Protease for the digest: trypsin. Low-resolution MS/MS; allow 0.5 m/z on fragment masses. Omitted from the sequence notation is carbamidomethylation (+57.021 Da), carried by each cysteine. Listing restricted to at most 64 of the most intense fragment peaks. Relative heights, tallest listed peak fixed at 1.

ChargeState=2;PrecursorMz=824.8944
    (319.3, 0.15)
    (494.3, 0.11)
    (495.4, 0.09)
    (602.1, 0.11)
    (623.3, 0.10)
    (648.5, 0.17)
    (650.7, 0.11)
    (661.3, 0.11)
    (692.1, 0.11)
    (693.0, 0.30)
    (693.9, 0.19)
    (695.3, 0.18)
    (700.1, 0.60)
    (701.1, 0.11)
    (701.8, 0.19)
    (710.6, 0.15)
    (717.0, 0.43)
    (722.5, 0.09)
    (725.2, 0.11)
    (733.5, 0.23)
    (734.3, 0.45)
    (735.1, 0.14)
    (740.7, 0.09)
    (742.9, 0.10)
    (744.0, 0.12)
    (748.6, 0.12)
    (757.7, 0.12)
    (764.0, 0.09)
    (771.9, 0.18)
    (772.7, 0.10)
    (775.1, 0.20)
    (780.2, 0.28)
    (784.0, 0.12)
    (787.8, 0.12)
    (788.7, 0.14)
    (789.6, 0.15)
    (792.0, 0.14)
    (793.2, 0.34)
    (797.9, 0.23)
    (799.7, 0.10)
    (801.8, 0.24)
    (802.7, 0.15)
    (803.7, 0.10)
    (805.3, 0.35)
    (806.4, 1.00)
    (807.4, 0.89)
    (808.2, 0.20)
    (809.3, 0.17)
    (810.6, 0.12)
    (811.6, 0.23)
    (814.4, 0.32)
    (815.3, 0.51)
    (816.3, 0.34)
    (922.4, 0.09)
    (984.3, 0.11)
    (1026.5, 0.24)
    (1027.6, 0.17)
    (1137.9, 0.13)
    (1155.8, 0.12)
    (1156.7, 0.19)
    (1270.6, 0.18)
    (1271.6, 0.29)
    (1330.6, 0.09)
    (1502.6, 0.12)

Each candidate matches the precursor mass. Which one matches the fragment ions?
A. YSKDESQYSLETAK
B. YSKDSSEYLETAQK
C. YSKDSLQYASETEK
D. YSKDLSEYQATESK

Answer: A (YSKDESQYSLETAK).

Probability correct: 0.99
Peaks accounted for: 319.3: y3, 648.5: y6, 811.6: y7, 1026.5: y9, 1155.8: y10, 1270.6: y11, 700.1: y12++, 494.3: b4, 623.3: b5, 1330.6: b11, 1502.6: b13, 922.4: y8-NH3, 984.3: b8-NH3, 1027.6: y9 M+1